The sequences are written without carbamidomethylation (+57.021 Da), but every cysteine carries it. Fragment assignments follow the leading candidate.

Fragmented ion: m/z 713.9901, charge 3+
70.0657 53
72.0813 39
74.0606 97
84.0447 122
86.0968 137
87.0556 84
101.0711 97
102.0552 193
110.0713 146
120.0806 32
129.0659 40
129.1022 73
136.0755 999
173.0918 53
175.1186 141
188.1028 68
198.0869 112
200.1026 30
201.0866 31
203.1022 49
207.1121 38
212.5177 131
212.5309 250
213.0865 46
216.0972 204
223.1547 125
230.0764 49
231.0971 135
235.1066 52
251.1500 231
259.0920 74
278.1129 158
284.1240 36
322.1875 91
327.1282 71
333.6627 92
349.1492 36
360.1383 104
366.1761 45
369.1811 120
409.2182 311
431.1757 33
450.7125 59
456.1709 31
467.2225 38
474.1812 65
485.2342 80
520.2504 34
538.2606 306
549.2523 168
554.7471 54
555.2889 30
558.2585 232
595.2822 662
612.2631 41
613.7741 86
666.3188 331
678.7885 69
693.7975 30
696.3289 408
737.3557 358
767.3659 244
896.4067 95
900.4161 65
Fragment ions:
y1	175.12
y2	322.19
y3	409.22
y5	595.28
y6	696.33
y7	767.37
y8	896.41
b2	251.15
b3	366.18
b4	467.22
b5	538.26
b6	666.32
b6++	333.66
b7	737.36
b7++	369.18
b8	900.42
b8++	450.71
b10++	558.26
y10-H2O++	554.75
y11-NH3++	612.26
y12-NH3++	693.80
b5-H2O	520.25
b10-H2O++	549.25
b11-H2O++	613.77
b12-NH3++	678.79
a2	223.15
int. TA	173.09
int. NT-CO	188.10
int. NT-H2O	198.09
int. AQ	200.10
int. EA	201.09
int. TE-CO	203.10
int. AY-CO	207.11
int. TE-H2O	213.09
int. NT	216.10
int. TE	231.10
int. AY	235.11
int. EE	259.09
int. YN	278.11
int. AYN	349.15
int. TEE	360.14
int. TEEA	431.18
int. NTEE	474.18
T immonium	74.06
E-H2O immonium	84.04
L/I immonium	86.10
N immonium	87.06
Q immonium	101.07
E immonium	102.06
H immonium	110.07
F immonium	120.08
Y immonium	136.08
Suggested sequence: HIDTAQAYNTEEATGESFR (very strong)
Chemical formula: C90H134N26O35 | Monoisotopic mass: 2138.9505 Da | Share of listed intensity explained: 90% | Bonds covered: 15 of 18 | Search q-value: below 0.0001 | From protein: Aldose reductase (CNAG_02722, J9VHS0) | Residues: 46-64 | Organism: Cryptococcus neoformans | Order taken from the database: H1-I2, N9-T10, G15-E16

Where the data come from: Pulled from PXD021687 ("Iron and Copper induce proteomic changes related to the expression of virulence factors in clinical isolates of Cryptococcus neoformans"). The origin of the sample is Cryptococcus neoformans VNI. Recorded for this sample: strain: clinical isolate 2807 (VNI); material: cytoplasmic protein extract of yeast cells; medium: minimal medium. Proteins were cut into peptides with trypsin. Mass spectrometer: Q Exactive HF.